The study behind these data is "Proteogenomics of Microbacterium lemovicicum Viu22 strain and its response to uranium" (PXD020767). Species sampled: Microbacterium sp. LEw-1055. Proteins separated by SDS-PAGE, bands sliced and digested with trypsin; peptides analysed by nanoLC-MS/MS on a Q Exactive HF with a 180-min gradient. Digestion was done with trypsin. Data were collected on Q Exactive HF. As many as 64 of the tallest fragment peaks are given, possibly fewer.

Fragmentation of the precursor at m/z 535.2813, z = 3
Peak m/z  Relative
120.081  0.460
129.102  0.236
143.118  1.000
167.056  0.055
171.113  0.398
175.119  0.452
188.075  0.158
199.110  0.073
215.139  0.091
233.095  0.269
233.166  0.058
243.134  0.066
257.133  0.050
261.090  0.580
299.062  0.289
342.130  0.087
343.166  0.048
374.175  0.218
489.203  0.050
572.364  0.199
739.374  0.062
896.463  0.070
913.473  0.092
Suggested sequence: AVMELFPEDAGLRR [probable, 90%]
Modifications: none | Calculated mass: 1602.8188 Da | Precursor error: +2.0 ppm | Intensity explained: 79% | Bonds covered: 4 of 13 | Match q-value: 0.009
Annotation: 175.12 -> y1 +R, 572.36 -> y5, 913.47 -> y8 +PED, 171.11 -> b2 +AV, 896.46 -> y8-NH3, 143.12 -> a2, 215.14 -> internal-EL-CO, 233.10 -> internal-ME-CO, 243.13 -> internal-EL, 261.09 -> internal-ME, 342.13 -> internal-PED, 374.18 -> internal-MEL, 120.08 -> immonium F